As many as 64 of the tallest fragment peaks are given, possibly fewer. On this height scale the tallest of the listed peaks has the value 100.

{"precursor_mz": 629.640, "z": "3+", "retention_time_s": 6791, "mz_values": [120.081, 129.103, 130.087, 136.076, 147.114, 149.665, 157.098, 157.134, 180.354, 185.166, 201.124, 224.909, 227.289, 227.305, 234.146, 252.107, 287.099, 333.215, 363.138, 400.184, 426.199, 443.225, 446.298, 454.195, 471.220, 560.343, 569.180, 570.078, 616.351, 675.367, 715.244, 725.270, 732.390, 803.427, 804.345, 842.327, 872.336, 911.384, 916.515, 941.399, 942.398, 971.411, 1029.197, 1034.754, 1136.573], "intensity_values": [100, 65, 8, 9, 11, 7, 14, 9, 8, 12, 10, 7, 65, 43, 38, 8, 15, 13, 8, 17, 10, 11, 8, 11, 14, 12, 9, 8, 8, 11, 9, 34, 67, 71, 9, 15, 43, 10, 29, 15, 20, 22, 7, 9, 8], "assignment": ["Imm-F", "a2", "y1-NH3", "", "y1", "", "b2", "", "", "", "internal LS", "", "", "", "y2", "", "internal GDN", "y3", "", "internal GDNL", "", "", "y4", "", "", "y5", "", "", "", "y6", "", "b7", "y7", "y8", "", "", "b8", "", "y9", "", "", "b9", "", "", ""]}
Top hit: GVLSVSEFVLAGDNLVSK + an iron(III) ion in place of three protons (+52.911 Da) (site open)
Confidence: strong, 90%

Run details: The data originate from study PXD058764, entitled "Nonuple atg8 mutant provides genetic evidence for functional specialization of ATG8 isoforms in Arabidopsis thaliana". The sample was taken from Arabidopsis thaliana. Sample details: strain: Col-0; material: seedlings, 7-day-old; extract: streptavidin pull-down of biotinylated proteins, on-bead trypsin digest. Proteins were subjected to digestion with trypsin. Tandem mass spectra were obtained on Orbitrap Exploris 480 by means of HCD fragmentation.